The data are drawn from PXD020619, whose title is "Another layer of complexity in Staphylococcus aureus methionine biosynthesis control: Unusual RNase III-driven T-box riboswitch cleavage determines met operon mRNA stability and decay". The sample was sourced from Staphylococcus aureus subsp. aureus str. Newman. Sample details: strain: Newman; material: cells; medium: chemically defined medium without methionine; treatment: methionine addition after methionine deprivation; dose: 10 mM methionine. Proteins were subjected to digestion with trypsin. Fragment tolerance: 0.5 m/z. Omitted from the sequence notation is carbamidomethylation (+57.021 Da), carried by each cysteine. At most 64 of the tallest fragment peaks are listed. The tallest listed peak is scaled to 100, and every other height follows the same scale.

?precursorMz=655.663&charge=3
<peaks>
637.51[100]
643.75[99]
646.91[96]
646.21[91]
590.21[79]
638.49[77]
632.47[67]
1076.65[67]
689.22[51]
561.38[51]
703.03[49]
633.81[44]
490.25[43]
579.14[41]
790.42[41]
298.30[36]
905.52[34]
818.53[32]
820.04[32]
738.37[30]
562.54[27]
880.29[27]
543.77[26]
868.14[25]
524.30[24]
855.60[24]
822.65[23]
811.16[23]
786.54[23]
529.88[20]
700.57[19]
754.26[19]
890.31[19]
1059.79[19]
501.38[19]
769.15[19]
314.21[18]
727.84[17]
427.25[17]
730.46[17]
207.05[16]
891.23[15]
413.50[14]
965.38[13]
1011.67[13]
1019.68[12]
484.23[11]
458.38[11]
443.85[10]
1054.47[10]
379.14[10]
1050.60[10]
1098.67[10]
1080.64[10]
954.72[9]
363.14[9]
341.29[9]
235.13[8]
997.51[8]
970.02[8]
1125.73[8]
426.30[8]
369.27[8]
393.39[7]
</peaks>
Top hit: IVICASTGNTSASAAAYAAR[+10.0083], probability 0.90
Share of listed intensity explained: 22%; From protein: Threonine synthase (thrC, A0A0H3KG89); Protein's organism: Staphylococcus aureus; Precursor neutral mass: 1963.967 Da; Stretches of unproven order: I1-A12, S13-A14, A19-R20
Annotated peaks: y4 490.25; y5 +A 561.38; y6 +A 632.47; y8 +SA 790.42; b15++ 703.03; b16++ +A 738.37; b17++ +Y 820.04; b18++ +A 855.60; b11-H2O++ 543.77; a3 298.30